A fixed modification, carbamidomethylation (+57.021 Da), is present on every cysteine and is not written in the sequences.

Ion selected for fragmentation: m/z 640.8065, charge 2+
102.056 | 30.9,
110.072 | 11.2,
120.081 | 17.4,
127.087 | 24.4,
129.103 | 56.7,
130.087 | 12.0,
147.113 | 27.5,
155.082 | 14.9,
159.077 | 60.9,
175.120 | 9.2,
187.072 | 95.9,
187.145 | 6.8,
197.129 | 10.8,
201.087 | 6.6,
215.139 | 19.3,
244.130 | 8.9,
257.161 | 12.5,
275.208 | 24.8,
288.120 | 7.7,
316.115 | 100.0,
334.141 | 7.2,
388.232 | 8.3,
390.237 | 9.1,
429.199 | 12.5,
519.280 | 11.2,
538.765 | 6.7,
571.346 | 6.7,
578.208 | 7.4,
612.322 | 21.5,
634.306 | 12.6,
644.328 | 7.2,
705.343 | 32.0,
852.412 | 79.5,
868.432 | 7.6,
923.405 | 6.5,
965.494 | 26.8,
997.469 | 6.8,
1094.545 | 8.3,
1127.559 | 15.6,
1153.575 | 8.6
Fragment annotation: 316.115 b3 | 187.072 b2 | 852.412 y7 | 159.077 a2 | 129.103 y1-H2O | 705.343 y6 | 102.056 E immonium | 147.113 y1 | 965.494 y8 | 275.208 y2 | 120.081 F immonium | 634.306 y5 | 429.199 b4 | 130.087 y1-NH3 | 519.280 y4 | 390.237 y3 | 244.130 int. DK | 1094.545 y9 | 288.120 a3 | 334.141 int. FAD | 538.765 y9-H2O++ | 201.087 int. AE
Best candidate: DAEIFADEDKK
Estimated confidence: very high
Formula: C55H85N13O22 | Mass error: +4.1 ppm | Intensity explained: 76% | Backbone bonds with an ion: 9 of 10 | Source protein: ER protein gp78 (gp78, G8XSQ4) | Residues: 546-556 | Observed mass: 1279.598 Da | Residues the ladder does not order: D1-A2

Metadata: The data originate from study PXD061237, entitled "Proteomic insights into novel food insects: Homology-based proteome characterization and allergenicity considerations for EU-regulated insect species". Six edible insect species were profiled by nanoflow LC-MS/MS to build homology-based protein databases and detect allergens. The design compares species rather than treatments. Sample conditions: material: dried whole insect powder. The proteins had been digested by trypsin. Instrument used: Q Exactive HF.